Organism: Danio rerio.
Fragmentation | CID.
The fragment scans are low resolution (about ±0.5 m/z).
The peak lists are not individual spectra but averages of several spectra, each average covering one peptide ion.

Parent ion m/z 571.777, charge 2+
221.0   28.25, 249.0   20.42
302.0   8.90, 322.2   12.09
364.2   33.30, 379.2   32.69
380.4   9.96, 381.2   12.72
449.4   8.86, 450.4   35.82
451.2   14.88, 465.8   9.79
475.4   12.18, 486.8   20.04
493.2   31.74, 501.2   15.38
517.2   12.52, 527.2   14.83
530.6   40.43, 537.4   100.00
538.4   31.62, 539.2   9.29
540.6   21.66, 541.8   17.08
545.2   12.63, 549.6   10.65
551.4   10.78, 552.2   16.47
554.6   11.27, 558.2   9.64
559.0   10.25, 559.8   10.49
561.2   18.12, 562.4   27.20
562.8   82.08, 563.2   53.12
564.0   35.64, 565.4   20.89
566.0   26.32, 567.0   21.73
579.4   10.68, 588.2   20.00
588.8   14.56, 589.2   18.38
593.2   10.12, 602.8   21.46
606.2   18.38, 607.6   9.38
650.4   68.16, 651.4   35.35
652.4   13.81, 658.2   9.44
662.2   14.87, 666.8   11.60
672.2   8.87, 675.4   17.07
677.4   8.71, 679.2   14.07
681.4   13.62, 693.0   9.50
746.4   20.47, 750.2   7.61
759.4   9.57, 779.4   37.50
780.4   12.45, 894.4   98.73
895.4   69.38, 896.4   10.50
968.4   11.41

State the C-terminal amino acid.
Residue: arginine (R).

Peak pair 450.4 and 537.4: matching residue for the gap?
The gap amounts to 87.0; the matching residue is serine (S) at residue mass 87.0.

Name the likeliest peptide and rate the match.
TFDEISAGFR [very strong, 99%]

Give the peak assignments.
249.0,b2
322.2,y2
364.2,b3
379.2,y3
380.4,y3 iso1
450.4,y4
451.2,y4 iso1
493.2,b4
537.4,y5
538.4,y5 iso1
562.8,precursor-H2O 2+
588.2,b5-H2O
606.2,b5
650.4,y6
651.4,y6 iso1
675.4,b6-H2O
746.4,b7-H2O
779.4,y7
780.4,y7 iso1
894.4,y8
895.4,y8 iso1
968.4,b9

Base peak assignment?
m/z 537.4: y5, the last 5 residues (SAGFR), charge 1+.

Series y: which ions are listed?
y2, y3, y4, y5, y6, y7 and y8.

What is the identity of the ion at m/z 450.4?
The ion y4 gives the peak at m/z 450.4; it corresponds to the last 4 residues (AGFR), charge 1+.